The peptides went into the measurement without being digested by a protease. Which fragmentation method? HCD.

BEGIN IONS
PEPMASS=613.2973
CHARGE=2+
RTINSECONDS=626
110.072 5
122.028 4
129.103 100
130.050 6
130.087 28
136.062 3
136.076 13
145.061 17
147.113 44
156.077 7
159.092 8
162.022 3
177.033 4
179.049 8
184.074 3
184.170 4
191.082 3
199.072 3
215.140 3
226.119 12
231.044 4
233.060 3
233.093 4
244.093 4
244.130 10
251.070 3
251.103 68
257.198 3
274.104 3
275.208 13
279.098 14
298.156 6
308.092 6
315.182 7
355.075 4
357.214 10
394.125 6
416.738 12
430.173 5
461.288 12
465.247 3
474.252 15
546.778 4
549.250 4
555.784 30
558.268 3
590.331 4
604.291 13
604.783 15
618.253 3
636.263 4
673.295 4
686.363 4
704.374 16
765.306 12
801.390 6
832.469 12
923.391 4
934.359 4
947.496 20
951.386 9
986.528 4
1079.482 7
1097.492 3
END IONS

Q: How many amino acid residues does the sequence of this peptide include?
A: The peptide has 9 residues.

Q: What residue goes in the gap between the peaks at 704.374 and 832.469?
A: Peak-to-peak difference 128.095; matches lysine (K), residue mass 128.095.

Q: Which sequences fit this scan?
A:
1) DYDKNEWKK, confident, 99%

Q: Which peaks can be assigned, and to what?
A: 129.103 -> y1-H2O | 130.087 -> y1-NH3 | 136.076 -> immonium Y | 147.113 -> y1 | 159.092 -> immonium W | 244.093 -> internal-NE | 244.130 -> internal-DK | 251.103 -> a2 | 257.198 -> y2-H2O | 275.208 -> y2 | 279.098 -> b2 | 315.182 -> internal-WK | 394.125 -> b3 | 416.738 -> y6++ | 430.173 -> internal-NEW | 461.288 -> y3 | 465.247 -> y7-H2O++ | 474.252 -> y7++ | 546.778 -> y8-H2O++ | 555.784 -> y8++ | 558.268 -> internal-KNEW | 590.331 -> y4 | 604.291 -> precursor-H2O++ | 604.783 -> precursor-NH3++ | 618.253 -> b5-H2O | 636.263 -> b5 | 686.363 -> y5-H2O | 704.374 -> y5 | 765.306 -> b6 | 832.469 -> y6 | 923.391 -> a7 | 934.359 -> b7-NH3 | 947.496 -> y7 | 951.386 -> b7 | 1079.482 -> b8

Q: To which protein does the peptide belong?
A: Cytochrome c oxidase subunit 4 isoform 1, mitochondrial (Cox4i1, P19783), residues 161 to 169.

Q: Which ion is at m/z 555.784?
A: Ion: y8++. m/z: 555.784. Corresponds to the last 8 residues (YDKNEWKK), charge 2+.

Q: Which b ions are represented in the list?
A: b2, b3, b5, b6, b7 and b8.

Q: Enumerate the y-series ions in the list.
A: y1, y2, y3, y4, y5, y6, y7 and y8.